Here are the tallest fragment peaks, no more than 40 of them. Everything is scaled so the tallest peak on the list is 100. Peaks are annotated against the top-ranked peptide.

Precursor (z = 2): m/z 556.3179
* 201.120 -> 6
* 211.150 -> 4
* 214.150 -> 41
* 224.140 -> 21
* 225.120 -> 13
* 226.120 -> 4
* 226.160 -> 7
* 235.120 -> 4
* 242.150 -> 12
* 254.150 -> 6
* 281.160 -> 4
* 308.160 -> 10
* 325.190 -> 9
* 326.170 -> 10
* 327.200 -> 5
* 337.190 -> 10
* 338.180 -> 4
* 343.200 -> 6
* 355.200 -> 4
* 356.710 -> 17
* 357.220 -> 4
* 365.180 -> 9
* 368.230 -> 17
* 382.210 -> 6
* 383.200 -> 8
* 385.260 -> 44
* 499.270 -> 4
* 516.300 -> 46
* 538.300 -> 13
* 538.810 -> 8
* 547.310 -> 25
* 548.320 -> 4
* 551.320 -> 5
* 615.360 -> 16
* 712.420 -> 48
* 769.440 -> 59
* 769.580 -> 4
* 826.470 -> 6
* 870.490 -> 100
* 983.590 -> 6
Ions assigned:
385.260	y3 +PIR
516.300	y4 +M
615.360	y5 +V
712.420	y6 +P
356.710	y6^2
769.440	y7 +G
870.490	y8 +T
983.590	y9 +L
242.150	b2 +QL
343.200	b3 +T
368.230	y3-NH3
499.270	y4-NH3
224.140	b2-H2O
225.120	b2-NH3
325.190	b3-H2O
326.170	b3-NH3
382.210	b4-H2O
383.200	b4-NH3
547.310	precursor-H2O^2
254.150	int GPV
355.200	int TGPV
Best match: QLTGPVMPIR, almost certain, 99%
Monoisotopic mass: 1110.6219 Da
Error: -0.6 ppm
Explained intensity: 76%
Bond coverage: 7 of 9
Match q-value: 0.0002
Precursor neutral mass: 1110.621 Da
Order taken from the database: P8-R10

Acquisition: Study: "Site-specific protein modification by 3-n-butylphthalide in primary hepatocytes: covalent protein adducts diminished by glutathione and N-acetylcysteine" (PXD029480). Organism: Rattus norvegicus. Protease: trypsin. MS used: Q Exactive HF-X.